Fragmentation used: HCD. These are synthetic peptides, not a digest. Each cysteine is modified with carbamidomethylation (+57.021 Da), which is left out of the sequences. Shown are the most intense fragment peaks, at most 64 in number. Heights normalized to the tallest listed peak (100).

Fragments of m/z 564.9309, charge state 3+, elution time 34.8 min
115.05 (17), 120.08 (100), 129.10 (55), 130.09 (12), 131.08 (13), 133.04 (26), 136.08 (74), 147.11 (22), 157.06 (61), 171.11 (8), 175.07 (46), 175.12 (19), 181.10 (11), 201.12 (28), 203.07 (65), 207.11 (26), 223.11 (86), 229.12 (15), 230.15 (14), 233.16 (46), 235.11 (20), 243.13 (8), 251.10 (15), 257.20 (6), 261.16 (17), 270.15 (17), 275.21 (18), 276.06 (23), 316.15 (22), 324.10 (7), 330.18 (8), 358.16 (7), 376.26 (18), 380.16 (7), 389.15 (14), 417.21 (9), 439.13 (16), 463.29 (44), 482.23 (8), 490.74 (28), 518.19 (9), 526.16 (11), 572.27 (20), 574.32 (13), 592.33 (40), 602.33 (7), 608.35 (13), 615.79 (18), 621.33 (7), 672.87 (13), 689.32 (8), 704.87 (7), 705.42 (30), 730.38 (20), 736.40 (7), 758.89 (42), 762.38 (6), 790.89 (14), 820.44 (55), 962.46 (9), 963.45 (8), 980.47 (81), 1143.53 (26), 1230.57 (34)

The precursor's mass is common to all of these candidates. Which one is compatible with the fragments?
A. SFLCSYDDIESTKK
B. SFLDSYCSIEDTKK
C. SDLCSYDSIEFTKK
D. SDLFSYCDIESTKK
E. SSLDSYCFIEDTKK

The answer is D. Matched b and y ions by option: 8 for A, 11 for B, 6 for C, 16 for D and 4 for E.

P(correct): 0.99
Interpreted peaks: 120.08 = immonium F, 129.10 = y1-H2O, 130.09 = y1-NH3, 133.04 = immonium C(cam), 136.08 = immonium Y, 147.11 = y1, 175.07 = a2, 201.12 = internal DL-CO, 203.07 = b2, 207.11 = internal FS-CO, 223.11 = internal SY-CO, 229.12 = internal DL, 230.15 = internal TK, 233.16 = internal LF-CO, 235.11 = internal FS, 243.13 = internal IE, 251.10 = internal SY, 257.20 = y2-H2O, 261.16 = internal LF, 275.21 = y2, 276.06 = internal CD, 316.15 = b3, 324.10 = internal YC, 358.16 = internal DIE, 376.26 = y3, 389.15 = internal CDI, 439.13 = internal YCD, 463.29 = y4, 482.23 = y8-NH3 2+, 490.74 = y8 2+, 518.19 = internal CDIE, 526.16 = internal SYCD, 572.27 = y9 2+, 574.32 = y5-H2O, 592.33 = y5, 615.79 = y10 2+, 689.32 = y11 2+, 705.42 = y6, 820.44 = y7, 962.46 = y8-H2O, 963.45 = y8-NH3, 980.47 = y8, 1143.53 = y9, 1230.57 = y10